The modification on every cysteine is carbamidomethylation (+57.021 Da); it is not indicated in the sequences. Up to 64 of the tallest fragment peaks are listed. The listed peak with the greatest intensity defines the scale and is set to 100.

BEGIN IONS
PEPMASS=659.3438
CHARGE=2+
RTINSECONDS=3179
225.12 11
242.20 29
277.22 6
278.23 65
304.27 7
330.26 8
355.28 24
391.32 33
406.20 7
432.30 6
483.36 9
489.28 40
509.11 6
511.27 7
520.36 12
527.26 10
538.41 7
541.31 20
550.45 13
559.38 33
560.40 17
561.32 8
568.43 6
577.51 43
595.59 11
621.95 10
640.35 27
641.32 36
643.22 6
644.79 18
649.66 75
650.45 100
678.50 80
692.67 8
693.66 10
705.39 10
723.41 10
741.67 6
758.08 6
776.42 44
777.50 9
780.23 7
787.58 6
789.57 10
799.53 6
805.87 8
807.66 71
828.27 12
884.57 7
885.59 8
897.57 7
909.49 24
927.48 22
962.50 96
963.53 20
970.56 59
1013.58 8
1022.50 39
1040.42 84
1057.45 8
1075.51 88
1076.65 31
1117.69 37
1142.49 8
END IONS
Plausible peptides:
1) LSFYETGEIPR(+6) | 0.99
Mods: a heavy SILAC label on R11
Theoretical neutral mass: 1316.6708 Da
Precursor mass error: +1.7 ppm
Bond coverage: 8 of 10
Organism: Mus musculus
Stretches of unproven order: L1-S2, P10-R11
Interpreted peaks:
  278.23 y2 +PR(+6)
  391.32 y3 +I
  520.36 y4 +E
  577.51 y5 +G
  678.50 y6 +T
  807.66 y7 +E
  970.56 y8 +Y
  1117.69 y9 +F
  559.38 y9(2+)
  511.27 b4
  640.35 b5 +E
  927.48 b8 +TGE
  1040.42 b9 +I
  789.57 y7-H2O
  550.45 y9-H2O(2+)
  330.26 b3-H2O
  723.41 b6-H2O
  909.49 b8-H2O
  1022.50 b9-H2O
  483.36 a4
  650.45 parent-H2O(2+)

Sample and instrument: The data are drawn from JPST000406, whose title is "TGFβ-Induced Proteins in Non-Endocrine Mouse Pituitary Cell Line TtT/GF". In terms of species, the sample is from Mus musculus. Recorded for this sample: strain: TtT/GF; material: cultured cells; silac mix: vehicle (light) and TGFβ (heavy); fraction: fraction 4. Proteins were digested with trypsin. Mass spectrometer used: LTQ Orbitrap. The fragment scans are low resolution (about ±0.5 m/z).